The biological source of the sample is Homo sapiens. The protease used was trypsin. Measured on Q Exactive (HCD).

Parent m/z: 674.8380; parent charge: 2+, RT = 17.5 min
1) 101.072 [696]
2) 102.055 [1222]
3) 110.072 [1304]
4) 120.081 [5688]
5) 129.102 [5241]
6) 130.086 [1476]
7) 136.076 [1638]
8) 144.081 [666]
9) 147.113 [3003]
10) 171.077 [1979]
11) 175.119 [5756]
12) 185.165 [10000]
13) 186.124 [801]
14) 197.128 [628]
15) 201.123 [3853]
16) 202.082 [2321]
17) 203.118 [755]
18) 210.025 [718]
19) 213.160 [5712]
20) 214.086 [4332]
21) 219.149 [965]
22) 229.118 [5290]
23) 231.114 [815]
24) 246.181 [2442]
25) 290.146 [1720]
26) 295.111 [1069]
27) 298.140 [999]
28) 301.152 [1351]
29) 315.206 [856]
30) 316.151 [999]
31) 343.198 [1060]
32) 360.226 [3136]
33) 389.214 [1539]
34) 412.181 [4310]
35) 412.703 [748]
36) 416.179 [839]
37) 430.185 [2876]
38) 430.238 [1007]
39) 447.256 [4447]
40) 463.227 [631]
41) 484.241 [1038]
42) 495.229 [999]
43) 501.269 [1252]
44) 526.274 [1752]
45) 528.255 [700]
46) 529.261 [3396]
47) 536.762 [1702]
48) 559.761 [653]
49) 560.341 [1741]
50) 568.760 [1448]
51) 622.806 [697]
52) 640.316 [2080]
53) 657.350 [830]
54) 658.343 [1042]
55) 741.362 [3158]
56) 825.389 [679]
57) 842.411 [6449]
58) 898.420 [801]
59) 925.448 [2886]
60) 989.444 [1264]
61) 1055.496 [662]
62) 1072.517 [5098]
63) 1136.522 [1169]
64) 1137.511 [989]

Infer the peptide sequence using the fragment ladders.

Precursor m/z = 674.8380, charge = 2+, neutral mass = 1347.661 Da.

The y ions, taken from the C-terminus, build up from water plus a proton (19.018):
y1 175.119: +156.101 = R
y2 290.146: +115.027 = D
y3 389.214: +99.068 = V
y4 526.274: +137.060 = H
y5 640.316: +114.042 = N
y6 741.362: +101.046 = T
y7 842.411: +101.049 = T
y8 989.444: +147.033 = M(+15.99)
y9 1136.522: +147.078 = F
Subtract the last y ion from the whole peptide (MH+): 212.15 = perhaps L/I + V (order unknown)

b ladder as read from the N-terminus, with a proton (1.007) as the base:
b2 213.160: +212.153 = perhaps L/I + V (order unknown)
b3 360.226: +147.066 = F

Combined: [gap 212.153]FM(ox)TTNHVDR. These steps give only the mass of each gap.

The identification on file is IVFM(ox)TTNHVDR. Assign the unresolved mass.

212.153 Da is IV, whose residues add up to 212.152.
Whole peptide: calculated 1347.661 Da, measured 1347.661.

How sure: very high
Ions assigned:
- imm(H), 110.07
- imm(F), 120.08
- y1, 175.12
- a2, 185.17
- b2, 213.16
- y2, 290.15
- internal FM(ox), 295.11
- b3, 360.23
- y3, 389.21
- y7-H2O 2+, 412.70
- y8-CH4SO 2+, 463.23
- y8 2+, 495.23
- y4, 526.27
- y9-CH4SO 2+, 536.76
- y9-H2O 2+, 559.76
- y9 2+, 568.76
- y5, 640.32
- y6, 741.36
- y7-NH3, 825.39
- y7, 842.41
- y8-CH4SO, 925.45
- y8, 989.44
- y9-CH4SO, 1072.52
- y9, 1136.52